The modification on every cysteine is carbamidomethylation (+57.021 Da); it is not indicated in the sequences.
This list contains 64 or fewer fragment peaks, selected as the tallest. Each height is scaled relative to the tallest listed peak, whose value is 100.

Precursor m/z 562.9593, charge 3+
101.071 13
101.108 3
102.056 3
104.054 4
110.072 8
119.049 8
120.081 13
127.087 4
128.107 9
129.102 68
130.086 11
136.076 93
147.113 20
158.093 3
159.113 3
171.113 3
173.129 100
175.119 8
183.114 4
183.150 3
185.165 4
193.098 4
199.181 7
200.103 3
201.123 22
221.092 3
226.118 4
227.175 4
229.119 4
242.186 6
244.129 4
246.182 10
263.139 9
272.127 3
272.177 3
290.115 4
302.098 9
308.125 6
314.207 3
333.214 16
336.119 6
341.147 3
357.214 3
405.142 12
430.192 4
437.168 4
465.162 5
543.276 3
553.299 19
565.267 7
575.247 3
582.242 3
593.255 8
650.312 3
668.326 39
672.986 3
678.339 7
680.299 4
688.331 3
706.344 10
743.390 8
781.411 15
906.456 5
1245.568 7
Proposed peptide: TVLKDEGYIDGYSVK
Chance of being right: 0.99
Alternatives: none found
Share of listed intensity explained: 73%
Bonds covered: 10 of 14
Protein: Small ribosomal subunit protein uS8 (rpsH, Q7WRA9)
Protein positions: 38-52
Peptide ends: one end was not made by the enzyme
Residues whose order the peaks leave open: T1-V2, D5-G7, G11-Y12
Ion assignments: 173.129 [a2] | 136.076 [imm. Y] | 129.102 [y1-H2O] | 668.326 [y6] | 201.123 [b2] | 147.113 [y1] | 553.299 [y5] | 333.214 [y3] | 781.411 [y7] | 130.086 [y1-NH3] | 246.182 [y2] | 302.098 [internal DEG] | 743.390 [b7] | 1245.568 [y11] | 336.119 [internal DGY] | 242.186 [internal LK] | 308.125 [internal GYS] | 906.456 [b8] | 465.162 [internal DEGY] | 290.115 [internal GYS-H2O] | 244.129 [internal KD] | 193.098 [internal GY-CO] | 430.192 [internal KDEG] | 229.119 [internal ID] | 183.114 [b2-H2O] | 221.092 [internal GY] | 357.214 [internal LKD] | 102.056 [imm. E] | 650.312 [y6-H2O] | 314.207 [b3] | 101.108 [imm. K]

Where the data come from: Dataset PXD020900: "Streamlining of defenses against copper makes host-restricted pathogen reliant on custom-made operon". Sample species: Bordetella bronchiseptica. Sample details: material: cells; medium: Stainer-Scholte medium. Proteins were proteolysed with trypsin. Source instrument: Q Exactive.